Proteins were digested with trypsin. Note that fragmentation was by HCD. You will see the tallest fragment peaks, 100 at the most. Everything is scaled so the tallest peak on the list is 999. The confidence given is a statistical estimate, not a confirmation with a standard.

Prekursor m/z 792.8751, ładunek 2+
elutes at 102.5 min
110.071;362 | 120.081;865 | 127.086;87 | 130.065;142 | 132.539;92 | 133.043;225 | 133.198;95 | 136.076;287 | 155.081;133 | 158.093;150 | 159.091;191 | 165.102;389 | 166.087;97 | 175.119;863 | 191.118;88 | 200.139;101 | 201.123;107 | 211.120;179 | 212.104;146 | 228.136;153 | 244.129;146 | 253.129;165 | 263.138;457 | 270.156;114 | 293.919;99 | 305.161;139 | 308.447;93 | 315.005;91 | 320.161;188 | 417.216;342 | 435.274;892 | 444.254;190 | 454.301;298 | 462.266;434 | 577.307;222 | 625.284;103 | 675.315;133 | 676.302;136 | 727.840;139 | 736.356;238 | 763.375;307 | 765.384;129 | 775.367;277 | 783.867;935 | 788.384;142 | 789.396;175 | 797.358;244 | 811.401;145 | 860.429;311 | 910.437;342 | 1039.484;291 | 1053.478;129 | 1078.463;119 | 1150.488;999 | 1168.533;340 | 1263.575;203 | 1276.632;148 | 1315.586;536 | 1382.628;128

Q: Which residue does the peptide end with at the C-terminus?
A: Residue: arginine (R).

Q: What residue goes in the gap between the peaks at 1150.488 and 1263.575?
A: The residue mass of leucine or isoleucine (L/I) is 113.084, which matches the gap of 113.087.

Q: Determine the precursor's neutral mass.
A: It comes to 1583.736 Da, via (m/z − 1.00728) × 2.

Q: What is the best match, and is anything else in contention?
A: [Acetyl]-ARFEELC[Carbamidomethyl]SDLFR
P(correct): 85%
Close rivals: -

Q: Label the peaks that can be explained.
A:
ion	m/z
imm F	120.081
imm C(cam)	133.043
y1-17	158.093
y1	175.119
b2-17	253.129
b2	270.156
y2-17	305.161
y3	435.274
b5	675.315
y11-17^2	727.840
y11^2	736.356
precursor-18^2	783.867
b6	788.384
y6	797.358
y7	910.437
y8	1039.484
b9	1150.488
y9	1168.533
b10	1263.575
y10	1315.586

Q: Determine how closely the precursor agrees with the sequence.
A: A theoretical m/z of 792.8774 puts the error at -2.9 ppm.

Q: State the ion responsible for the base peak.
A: The annotation at m/z 1150.488 is b9, which stands for the first 9 residues (ARFEELCSD), charge 1+.

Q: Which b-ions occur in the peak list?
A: b2, b5, b6, b9 and b10.